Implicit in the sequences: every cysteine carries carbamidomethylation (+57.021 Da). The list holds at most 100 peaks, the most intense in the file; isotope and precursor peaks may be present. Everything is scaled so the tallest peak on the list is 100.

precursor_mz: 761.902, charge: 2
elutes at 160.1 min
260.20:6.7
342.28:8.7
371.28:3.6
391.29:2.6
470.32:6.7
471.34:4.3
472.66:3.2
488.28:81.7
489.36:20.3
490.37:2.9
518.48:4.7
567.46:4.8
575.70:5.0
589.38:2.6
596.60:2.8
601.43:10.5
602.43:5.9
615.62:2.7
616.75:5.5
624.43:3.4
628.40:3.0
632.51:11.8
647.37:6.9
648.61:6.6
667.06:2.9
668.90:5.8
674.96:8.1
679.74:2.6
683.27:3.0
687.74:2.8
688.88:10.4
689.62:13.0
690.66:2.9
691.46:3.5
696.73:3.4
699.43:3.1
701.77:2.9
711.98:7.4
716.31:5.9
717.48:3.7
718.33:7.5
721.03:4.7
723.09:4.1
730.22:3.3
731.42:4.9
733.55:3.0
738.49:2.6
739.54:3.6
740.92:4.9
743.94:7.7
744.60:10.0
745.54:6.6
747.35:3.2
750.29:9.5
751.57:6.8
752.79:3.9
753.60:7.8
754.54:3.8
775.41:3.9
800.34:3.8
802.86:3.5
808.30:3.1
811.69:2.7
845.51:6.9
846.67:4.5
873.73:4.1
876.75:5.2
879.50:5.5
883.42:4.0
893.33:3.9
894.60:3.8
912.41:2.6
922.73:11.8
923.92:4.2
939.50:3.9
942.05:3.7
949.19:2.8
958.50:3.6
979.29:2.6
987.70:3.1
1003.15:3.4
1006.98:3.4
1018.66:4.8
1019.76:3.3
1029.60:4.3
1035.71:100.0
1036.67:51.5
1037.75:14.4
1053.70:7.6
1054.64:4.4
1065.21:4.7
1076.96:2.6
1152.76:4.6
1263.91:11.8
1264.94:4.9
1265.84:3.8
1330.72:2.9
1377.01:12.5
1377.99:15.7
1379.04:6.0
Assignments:
| m/z | ion |
|---|---|
| 260.20 | y2 +LQ |
| 391.29 | y3 +M |
| 488.28 | y4 +P |
| 601.43 | y5 +L |
| 876.75 | y7 +QF |
| 1152.76 | y9 +FE |
| 371.28 | b3 +KIE |
| 518.48 | b4 +F |
| 647.37 | b5 +E |
| 775.41 | b6 +Q |
| 922.73 | b7 +F |
| 1035.71 | b8 +L |
| 1263.91 | b10 +PM |
| 632.51 | b10++ |
| 1377.01 | b11 +L |
| 987.70 | y8-H2O |
| 1018.66 | b8-NH3 |
| 489.36 | y4 13C |
| 923.92 | b7 13C |
| 1019.76 | b8-NH3 13C |
| 1036.67 | b8 13C |
| 1264.94 | b10 13C |
Best candidate: KIEFEQFLPMLQ, probability 99%
Mods: none
Molecular formula: C72H111N15O19S
Matched intensity: 49%
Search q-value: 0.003
Observed mass: 1521.789 Da
Specificity: one end was not made by the enzyme

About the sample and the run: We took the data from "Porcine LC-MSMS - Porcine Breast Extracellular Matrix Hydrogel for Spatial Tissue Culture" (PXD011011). Taxon: Sus scrofa domesticus. Sample conditions: material: decellularized breast fatty tissue extracellular matrix. The proteins had been digested by trypsin. The instrument was LTQ Orbitrap Elite. Expect fragment mass errors of up to 0.5 m/z.